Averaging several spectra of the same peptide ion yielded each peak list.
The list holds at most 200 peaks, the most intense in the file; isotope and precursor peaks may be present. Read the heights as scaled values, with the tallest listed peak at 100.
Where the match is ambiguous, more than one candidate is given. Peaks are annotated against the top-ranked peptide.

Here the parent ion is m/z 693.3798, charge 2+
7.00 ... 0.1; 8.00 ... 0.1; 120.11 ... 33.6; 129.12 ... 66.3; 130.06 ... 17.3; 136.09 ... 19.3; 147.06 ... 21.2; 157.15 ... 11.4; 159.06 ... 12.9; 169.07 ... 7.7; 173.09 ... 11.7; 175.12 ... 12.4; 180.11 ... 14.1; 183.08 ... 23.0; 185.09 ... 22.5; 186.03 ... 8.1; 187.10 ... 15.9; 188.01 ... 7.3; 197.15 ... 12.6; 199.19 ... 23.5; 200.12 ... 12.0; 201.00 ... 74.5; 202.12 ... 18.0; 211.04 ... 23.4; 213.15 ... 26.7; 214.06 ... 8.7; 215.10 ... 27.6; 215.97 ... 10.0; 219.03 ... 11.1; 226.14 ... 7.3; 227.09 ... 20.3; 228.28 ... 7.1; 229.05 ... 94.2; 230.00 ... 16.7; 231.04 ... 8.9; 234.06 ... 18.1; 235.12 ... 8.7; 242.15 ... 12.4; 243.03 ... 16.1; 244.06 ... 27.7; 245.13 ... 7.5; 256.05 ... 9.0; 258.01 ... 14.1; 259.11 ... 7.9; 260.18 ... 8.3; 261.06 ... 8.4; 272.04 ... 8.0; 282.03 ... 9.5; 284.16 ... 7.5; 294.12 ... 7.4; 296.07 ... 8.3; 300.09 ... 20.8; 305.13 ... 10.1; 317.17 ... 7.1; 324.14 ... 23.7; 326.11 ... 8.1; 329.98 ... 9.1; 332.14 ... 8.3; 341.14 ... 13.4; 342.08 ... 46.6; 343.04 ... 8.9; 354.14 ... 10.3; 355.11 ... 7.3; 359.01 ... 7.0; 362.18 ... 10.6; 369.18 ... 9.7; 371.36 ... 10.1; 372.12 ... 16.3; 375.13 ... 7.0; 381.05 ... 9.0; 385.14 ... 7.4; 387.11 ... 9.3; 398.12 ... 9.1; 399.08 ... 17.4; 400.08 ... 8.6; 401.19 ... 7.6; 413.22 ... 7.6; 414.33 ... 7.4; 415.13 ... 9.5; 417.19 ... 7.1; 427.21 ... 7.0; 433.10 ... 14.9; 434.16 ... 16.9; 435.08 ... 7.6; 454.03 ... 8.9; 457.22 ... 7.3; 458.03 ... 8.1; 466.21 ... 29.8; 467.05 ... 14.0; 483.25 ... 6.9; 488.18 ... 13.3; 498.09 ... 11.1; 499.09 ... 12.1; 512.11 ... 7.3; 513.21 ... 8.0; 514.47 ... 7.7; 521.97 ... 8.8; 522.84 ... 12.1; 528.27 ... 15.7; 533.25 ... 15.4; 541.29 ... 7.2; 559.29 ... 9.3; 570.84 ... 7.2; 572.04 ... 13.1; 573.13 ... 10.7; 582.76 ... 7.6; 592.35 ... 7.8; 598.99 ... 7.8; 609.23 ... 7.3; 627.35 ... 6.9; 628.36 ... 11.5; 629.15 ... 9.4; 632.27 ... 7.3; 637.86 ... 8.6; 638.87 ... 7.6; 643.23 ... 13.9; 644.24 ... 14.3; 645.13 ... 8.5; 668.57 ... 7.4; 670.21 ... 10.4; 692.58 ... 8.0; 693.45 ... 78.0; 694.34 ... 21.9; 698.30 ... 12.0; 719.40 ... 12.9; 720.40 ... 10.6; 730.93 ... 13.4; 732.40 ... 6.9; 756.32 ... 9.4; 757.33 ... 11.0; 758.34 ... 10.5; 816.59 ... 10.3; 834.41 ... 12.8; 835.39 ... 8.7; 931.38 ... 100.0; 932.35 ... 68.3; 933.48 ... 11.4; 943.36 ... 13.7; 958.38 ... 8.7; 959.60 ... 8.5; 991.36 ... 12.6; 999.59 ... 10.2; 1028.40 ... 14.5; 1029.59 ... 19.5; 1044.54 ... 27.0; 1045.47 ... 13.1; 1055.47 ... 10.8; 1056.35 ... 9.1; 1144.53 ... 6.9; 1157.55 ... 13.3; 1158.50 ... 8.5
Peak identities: [(147.06, "y1 +K"), (234.06, "y2 +S"), (305.13, "y3 +A"), (434.16, "y4 +E"), (533.25, "y5 +V"), (632.27, "y6 +V"), (719.40, "y7 +S"), (834.41, "y8 +D"), (931.38, "y9 +P"), (466.21, "y9²⁺"), (1044.54, "y10 +L"), (522.84, "y10²⁺"), (1157.55, "y11 +I"), (229.05, "b2 +EV"), (342.08, "b3 +I"), (129.12, "y1-H2O"), (417.19, "y4-NH3"), (457.22, "y9-H2O²⁺"), (211.04, "b2-H2O"), (324.14, "b3-H2O"), (201.00, "a2"), (427.21, "a4"), (932.35, "y9 isotope"), (1045.47, "y10 isotope"), (1158.50, "y11 isotope")]
Possible peptides:
  EVILPDSVVEASK - very strong, 99%
Chemical formula: C61H104N14O22 | Monoisotopic mass: 1384.7450 Da | Explained intensity: 33% | Bond coverage: 11 of 12

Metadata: Origin (species): Zea mays. The technique used to fragment the peptides was HCD. Fragment masses are of low resolution, good to about 0.5 m/z.